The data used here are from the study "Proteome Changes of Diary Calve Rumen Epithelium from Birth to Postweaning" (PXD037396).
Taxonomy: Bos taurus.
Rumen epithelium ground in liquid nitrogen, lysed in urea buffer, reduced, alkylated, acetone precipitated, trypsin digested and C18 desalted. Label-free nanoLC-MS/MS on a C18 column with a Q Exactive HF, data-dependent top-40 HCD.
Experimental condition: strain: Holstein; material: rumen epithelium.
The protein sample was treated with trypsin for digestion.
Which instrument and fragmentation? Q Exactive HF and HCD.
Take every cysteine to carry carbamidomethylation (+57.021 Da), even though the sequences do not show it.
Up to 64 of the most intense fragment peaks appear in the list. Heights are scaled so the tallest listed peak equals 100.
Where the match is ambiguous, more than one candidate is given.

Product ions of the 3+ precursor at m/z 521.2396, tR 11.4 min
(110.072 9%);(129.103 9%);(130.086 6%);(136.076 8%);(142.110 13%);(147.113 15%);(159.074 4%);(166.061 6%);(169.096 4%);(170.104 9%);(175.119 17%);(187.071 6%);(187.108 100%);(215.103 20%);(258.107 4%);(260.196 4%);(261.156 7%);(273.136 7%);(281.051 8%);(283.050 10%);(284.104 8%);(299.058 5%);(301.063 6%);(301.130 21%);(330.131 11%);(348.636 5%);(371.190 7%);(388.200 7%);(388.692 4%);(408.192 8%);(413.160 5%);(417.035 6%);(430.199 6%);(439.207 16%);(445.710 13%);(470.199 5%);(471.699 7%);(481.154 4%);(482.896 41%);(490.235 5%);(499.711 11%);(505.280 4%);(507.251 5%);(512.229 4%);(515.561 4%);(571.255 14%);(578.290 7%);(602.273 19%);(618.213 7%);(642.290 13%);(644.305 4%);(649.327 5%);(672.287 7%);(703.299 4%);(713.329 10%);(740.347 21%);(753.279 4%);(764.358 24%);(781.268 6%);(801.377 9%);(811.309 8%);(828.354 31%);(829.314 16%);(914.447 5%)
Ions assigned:
175.119 y1
388.200 y5++
445.710 y6++
482.896 y11+++
490.235 y3
515.561 precursor-NH3+++
602.273 y9++
644.305 a6
672.287 b6
Likeliest peptide: DSRPSEDREWER
Reliability: good, 90%
PTMs: none
Formula: C63H96N22O25
Calculated monoisotopic mass: 1560.6917 Da
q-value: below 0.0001
Precursor neutral mass: 1560.697 Da
Residues whose order the peaks leave open: S2-R3, P4-E6, R8-E9, W10-E11
Likely also present: DVDAAYM(ox)NK, 2+, precursor 521.73. Ions: y1 147.113, b2 215.103, y2 261.156, b3 330.131, y3 408.192, y4 571.255, y5 642.290, y6 713.329, y7 828.354